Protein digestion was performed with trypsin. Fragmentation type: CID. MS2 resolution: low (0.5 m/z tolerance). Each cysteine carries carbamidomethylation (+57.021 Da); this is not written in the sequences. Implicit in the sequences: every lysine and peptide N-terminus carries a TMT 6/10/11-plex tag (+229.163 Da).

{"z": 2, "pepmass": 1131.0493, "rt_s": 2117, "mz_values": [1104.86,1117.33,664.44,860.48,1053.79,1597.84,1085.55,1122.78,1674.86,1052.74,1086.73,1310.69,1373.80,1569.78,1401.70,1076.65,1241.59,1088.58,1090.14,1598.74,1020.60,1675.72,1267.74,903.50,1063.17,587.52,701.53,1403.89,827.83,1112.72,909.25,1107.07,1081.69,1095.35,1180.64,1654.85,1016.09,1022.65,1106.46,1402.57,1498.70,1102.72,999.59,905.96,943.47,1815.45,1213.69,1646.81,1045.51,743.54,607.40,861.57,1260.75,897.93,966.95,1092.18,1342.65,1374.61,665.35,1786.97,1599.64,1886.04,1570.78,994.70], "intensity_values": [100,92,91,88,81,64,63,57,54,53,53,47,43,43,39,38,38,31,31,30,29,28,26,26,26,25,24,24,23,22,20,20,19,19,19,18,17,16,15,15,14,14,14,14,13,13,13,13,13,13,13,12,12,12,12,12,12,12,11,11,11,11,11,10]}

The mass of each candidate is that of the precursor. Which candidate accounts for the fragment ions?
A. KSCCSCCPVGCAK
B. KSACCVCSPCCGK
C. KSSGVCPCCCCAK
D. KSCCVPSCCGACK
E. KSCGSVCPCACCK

Candidate A. Counting the matched b and y ions gives 19 for A, 5 for B, 7 for C, 11 for D and 4 for E.

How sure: 99%
Fragment ions:
587.52: b(1)
607.40: y(3)
664.44: y(4)
665.35: y(4) M+1
701.53: b(7)++
860.48: y(6)
861.57: y(6) M+1
943.47: b(12)++
994.70: b(4)
1020.60: y(7)
1081.69: b(5)
1180.64: y(8)
1213.69: a(6)
1241.59: b(6)
1267.74: y(9)
1401.70: b(7)
1402.57: b(7) M+1
1498.70: b(8)
1597.84: b(9)
1598.74: b(9) M+1
1654.85: b(10)
1674.86: y(12)
1675.72: y(12) M+1
1886.04: b(12)